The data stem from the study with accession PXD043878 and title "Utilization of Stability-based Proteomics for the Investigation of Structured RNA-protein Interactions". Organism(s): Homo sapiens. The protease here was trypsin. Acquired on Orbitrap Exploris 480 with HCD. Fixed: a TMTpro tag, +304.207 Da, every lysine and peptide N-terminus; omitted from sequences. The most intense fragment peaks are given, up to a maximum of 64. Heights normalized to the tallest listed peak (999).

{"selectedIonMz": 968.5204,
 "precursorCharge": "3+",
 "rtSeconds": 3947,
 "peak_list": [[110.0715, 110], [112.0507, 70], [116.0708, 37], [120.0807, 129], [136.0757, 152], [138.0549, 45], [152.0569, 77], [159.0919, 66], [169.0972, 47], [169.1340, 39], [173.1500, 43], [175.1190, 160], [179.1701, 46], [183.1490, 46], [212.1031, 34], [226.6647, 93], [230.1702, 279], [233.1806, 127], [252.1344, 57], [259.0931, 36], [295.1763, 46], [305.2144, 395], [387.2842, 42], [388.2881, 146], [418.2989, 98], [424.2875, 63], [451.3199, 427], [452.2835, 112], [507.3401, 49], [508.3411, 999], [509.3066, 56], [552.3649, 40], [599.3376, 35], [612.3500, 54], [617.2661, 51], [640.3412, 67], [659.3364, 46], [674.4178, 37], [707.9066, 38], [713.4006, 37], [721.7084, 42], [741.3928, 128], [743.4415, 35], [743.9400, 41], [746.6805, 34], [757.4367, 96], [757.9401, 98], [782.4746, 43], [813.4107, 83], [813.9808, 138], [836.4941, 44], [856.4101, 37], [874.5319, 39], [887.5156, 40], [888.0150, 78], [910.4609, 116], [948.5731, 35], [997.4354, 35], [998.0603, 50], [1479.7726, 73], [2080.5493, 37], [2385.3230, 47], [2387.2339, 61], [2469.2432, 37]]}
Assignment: FGMTPSKGVLFYGPPGC(+47.98)GK
Certainty: 0.90
Next best: -
Modified residues: trioxidation on C17 | Chemical formula: C114[13C]21H210N24[15N]6O35S2 | Calculated mass: 2902.5543 Da | Share of listed intensity explained: 57% | Bond coverage: 13 of 18 | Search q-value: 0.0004 | From protein: Transitional endoplasmic reticulum ATPase (VCP, P55072) | Order not shown by the fragments: P5-G8, Y12-G13, P15-G16
Marked peaks:
y(2): 508.3411
y(1): 451.3199
whole tag: 305.2144
Imm-Y: 136.0757
b(10)^2+: 813.9808
Imm-F: 120.0807
b(4): 741.3928
y(6): 910.4609
b(1): 452.2835
b(9)^2+ isotope: 757.9401
b(9)^2+: 757.4367
y(5): 813.4107
b(11)^2+ isotope: 888.0150
b(3): 640.3412
a(1): 424.2875
int(GPP): 252.1344
b(2): 509.3066
a(3): 612.3500
y(3): 659.3364
b(11)^2+: 887.5156
b(8)^2+: 707.9066
a(4): 713.4006
int(PSKG): 674.4178